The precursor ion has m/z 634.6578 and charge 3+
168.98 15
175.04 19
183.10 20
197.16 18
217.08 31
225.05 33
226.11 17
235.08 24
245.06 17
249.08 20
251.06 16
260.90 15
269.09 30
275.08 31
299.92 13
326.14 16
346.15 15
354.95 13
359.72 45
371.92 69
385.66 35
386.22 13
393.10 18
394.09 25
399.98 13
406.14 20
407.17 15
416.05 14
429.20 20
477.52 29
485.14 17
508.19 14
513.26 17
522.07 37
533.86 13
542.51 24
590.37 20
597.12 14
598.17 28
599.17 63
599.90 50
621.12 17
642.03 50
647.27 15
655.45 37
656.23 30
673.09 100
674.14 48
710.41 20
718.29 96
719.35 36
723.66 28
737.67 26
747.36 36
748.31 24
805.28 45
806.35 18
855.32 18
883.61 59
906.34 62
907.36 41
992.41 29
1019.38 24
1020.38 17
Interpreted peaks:
175.04	y1
197.16	y3²⁺ or a2
225.05	b2
245.06	y2-NH3
359.72	y6²⁺
371.92	b3
385.66	b7²⁺
393.10	y3
429.20	b4
508.19	b5-H2O
522.07	y4
621.12	y5
673.09	b6
674.14	b6 isotope
718.29	y6
719.35	y6 isotope
737.67	y13²⁺
805.28	y7
806.35	y7 isotope
906.34	y8
907.36	y8 isotope
1019.38	y9
1020.38	y9 isotope
Peptide call: SHFGPFPLLTSPVEMSR
Match probability: 0.99
Other possibilities: none
Chemical formula: C87H132N22O24S
Precursor error: +0.5 ppm
Intensity explained: 46%
Cleavages seen: 13 of 16
Measured neutral mass: 1900.952 Da
Residues the ladder does not order: S1-H2, P5-F6, M15-S16

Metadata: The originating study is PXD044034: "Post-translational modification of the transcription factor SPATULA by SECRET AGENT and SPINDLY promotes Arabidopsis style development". Sample origin: Arabidopsis thaliana. Sample conditions: material: inflorescence. Proteins were digested with trypsin. The spectra come from Orbitrap Fusion, and fragmentation was by HCD. The fragment scans are low resolution (about ±0.5 m/z).